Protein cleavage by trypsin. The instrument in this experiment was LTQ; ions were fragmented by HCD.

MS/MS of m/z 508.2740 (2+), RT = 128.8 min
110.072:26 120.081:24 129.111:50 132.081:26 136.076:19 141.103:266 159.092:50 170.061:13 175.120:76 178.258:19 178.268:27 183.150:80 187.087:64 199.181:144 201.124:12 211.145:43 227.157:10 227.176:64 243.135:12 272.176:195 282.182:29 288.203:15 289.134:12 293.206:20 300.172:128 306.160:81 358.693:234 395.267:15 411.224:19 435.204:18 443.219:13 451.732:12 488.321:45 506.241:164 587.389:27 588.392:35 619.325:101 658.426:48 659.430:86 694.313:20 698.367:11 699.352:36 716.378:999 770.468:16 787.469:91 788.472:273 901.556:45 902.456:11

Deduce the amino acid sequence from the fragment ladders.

With a charge of 2+, the precursor at m/z 508.2740 amounts to 1014.533 Da as a neutral molecule.

The y series goes from the C-terminus, and its starting value is water plus a proton (19.018):
y1 175.120: +156.102 = R
y2 306.160: +131.040 = M
y3 435.204: +129.044 = E
y4 506.241: +71.037 = A
y5 619.325: +113.084 = L/I
y6 716.378: +97.053 = P
y7 902.456: +186.078 = W
MH+ minus the last y ion: 113.08 = L/I

The matched peptide is IWPLAEMR, calculated mass 1014.532 Da. The mass differences alone cannot distinguish L from I.

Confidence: 99%
Annotation: 716.38 y6 | 358.69 y6++ | 272.18 a2 | 506.24 y4 | 300.17 b2 | 619.33 y5 | 306.16 y2 | 183.15 PL-CO internal | 175.12 y1 | 159.09 W immonium | 211.15 PL internal | 699.35 y6-NH3 | 282.18 PLA internal | 411.22 PLAE internal | 435.20 y3 | 443.22 y7-NH3++ | 289.13 y2-NH3 | 451.73 y7++ | 902.46 y7 | 698.37 y6-H2O
Probably co-isolated: LLEAVSLIR, charge 2, m/z 507.32; its peaks: 227.18 b2 | 288.20 y2 | 488.32 y4 | 587.39 y5 | 658.43 y6 | 787.47 y7